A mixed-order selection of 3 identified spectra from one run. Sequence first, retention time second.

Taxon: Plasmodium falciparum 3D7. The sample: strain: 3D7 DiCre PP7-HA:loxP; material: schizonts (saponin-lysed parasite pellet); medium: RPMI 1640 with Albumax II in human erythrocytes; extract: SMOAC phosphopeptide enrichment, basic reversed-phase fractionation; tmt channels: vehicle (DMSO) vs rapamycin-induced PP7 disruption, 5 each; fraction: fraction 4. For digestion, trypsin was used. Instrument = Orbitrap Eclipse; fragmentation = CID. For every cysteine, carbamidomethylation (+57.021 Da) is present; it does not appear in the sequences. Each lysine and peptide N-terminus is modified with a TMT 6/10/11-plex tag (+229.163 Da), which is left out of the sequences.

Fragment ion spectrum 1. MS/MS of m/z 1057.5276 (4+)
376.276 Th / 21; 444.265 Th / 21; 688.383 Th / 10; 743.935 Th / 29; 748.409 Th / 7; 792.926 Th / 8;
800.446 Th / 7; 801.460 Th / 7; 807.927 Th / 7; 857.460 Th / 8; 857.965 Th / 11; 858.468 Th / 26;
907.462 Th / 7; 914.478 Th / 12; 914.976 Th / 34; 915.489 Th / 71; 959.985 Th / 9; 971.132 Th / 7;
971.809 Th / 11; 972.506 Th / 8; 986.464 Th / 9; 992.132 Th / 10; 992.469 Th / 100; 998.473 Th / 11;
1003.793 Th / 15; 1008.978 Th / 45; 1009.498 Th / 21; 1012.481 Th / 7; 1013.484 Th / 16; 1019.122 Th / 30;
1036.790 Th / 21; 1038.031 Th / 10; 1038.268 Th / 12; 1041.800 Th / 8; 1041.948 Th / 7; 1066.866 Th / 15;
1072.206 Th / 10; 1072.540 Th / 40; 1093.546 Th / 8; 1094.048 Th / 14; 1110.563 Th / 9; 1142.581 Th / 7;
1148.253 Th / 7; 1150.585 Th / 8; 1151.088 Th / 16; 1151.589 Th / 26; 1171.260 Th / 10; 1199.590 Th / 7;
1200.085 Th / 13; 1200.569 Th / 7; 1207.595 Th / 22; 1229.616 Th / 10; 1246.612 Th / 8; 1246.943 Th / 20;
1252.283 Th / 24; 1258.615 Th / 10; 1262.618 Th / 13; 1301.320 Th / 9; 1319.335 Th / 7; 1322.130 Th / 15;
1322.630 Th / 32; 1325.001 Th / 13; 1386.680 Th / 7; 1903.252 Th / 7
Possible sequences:
- VDNNEIDNNKVDNNEIDNDKVDNIS[+79.9663]QDK, firm
Matched peaks:
- 376.276: y1
- 1013.484: y6
- 792.926: y9²⁺
- 907.462: y11²⁺
- 1200.085: y16²⁺
- 1066.866: y21³⁺
- 444.265: b2
- 914.478: b6
- 807.927: b10²⁺
- 857.460: b11²⁺
- 914.976: b12²⁺
- 1093.546: b15²⁺
- 1207.595: b17²⁺
- 1322.130: b19²⁺
- 1072.206: b22³⁺
- 688.383: y4-H3PO4
- 801.460: y5-H3PO4
- 743.935: y9-H3PO4²⁺
- 858.468: y11-H3PO4²⁺
- 1151.088: y16-H3PO4²⁺
- 1012.481: b7-NH3
- 857.965: b11²⁺ 13C
- 1094.048: b15²⁺ 13C
- 1151.589: y16-H3PO4²⁺ 13C
- 1322.630: b19²⁺ 13C
Recorded at 79.7 min

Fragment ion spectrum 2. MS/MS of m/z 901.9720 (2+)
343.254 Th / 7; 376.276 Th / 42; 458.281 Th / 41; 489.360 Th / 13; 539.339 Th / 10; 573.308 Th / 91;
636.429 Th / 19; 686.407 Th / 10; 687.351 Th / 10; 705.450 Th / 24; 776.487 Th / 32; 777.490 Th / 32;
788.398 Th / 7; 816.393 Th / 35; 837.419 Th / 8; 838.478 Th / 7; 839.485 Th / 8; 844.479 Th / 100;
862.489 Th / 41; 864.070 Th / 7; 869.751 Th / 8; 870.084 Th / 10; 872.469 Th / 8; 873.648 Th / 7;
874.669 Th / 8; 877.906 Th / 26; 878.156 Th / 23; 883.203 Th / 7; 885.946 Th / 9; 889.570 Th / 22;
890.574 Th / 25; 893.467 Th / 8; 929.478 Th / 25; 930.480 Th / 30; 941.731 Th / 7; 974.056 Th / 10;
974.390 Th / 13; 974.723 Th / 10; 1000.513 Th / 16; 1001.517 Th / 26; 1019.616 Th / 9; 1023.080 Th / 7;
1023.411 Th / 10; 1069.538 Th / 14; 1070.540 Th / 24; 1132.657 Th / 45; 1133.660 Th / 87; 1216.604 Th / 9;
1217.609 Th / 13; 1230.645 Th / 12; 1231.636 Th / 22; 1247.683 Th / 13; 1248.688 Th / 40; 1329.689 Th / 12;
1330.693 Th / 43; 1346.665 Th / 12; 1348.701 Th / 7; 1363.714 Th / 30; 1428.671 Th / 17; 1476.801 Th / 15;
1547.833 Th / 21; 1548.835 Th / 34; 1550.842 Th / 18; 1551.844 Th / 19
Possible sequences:
- IDDNEIAS[+79.9663]FIK, firm
Matched peaks:
- 376.276: y1
- 489.360: y2
- 636.429: y3
- 1230.645: y8
- 343.254: b1
- 458.281: b2
- 573.308: b3
- 687.351: b4
- 816.393: b5
- 929.478: b6
- 1000.513: b7
- 705.450: y4-H3PO4
- 776.487: y5-H3PO4
- 889.570: y6-H3PO4
- 1132.657: y8-H3PO4
- 1247.683: y9-H3PO4
- 1069.538: b8-H3PO4
- 1216.604: b9-H3PO4
- 1329.689: b10-H3PO4
- 788.398: a5
- 777.490: y5-H3PO4 13C
- 890.574: y6-H3PO4 13C
- 1217.609: b9-H3PO4 13C
Recorded at 125.7 min

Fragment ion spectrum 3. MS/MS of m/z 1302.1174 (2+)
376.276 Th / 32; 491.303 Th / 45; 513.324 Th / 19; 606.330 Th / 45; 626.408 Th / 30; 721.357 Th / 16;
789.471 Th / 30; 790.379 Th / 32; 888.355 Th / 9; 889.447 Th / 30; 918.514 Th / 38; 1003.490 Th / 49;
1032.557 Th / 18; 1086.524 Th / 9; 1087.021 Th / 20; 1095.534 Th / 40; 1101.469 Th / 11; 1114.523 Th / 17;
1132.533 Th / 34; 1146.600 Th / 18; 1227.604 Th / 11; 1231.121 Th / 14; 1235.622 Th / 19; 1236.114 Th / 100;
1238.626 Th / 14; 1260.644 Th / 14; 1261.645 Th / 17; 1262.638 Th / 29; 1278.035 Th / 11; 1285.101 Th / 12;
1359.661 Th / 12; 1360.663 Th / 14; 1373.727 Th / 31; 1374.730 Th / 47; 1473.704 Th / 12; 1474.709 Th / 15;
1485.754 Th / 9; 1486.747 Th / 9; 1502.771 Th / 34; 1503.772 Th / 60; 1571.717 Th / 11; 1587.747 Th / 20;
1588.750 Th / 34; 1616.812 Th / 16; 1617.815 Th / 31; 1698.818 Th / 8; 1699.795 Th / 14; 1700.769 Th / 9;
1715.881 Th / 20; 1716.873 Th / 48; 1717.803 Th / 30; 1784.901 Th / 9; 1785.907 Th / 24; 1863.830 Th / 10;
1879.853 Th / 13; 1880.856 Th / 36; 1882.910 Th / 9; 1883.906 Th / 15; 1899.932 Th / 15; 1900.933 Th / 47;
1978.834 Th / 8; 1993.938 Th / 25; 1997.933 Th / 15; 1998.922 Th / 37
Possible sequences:
- SPVLYENNNIENVS[+79.9663]DDDK, firm
Matched peaks:
- 376.276: y1
- 491.303: y2
- 606.330: y3
- 721.357: y4
- 888.355: y5
- 1101.469: y7
- 513.324: b3
- 626.408: b4
- 789.471: b5
- 918.514: b6
- 1032.557: b7
- 1146.600: b8
- 1260.644: b9
- 1373.727: b10
- 1502.771: b11
- 1616.812: b12
- 1715.881: b13
- 790.379: y5-H3PO4
- 889.447: y6-H3PO4
- 1003.490: y7-H3PO4
- 1132.533: y8-H3PO4
- 1359.661: y10-H3PO4
- 1473.704: y11-H3PO4
- 1587.747: y12-H3PO4
- 1879.853: y14-H3PO4
- 1485.754: b11-NH3
- 1784.901: b14-H3PO4
- 1899.932: b15-H3PO4
- 1261.645: b9 13C
- 1360.663: y10-H3PO4 13C
- 1374.730: b10 13C
- 1474.709: y11-H3PO4 13C
- 1486.747: b11-NH3 13C
- 1503.772: b11 13C
- 1588.750: y12-H3PO4 13C
- 1617.815: b12 13C
Recorded at 89.3 min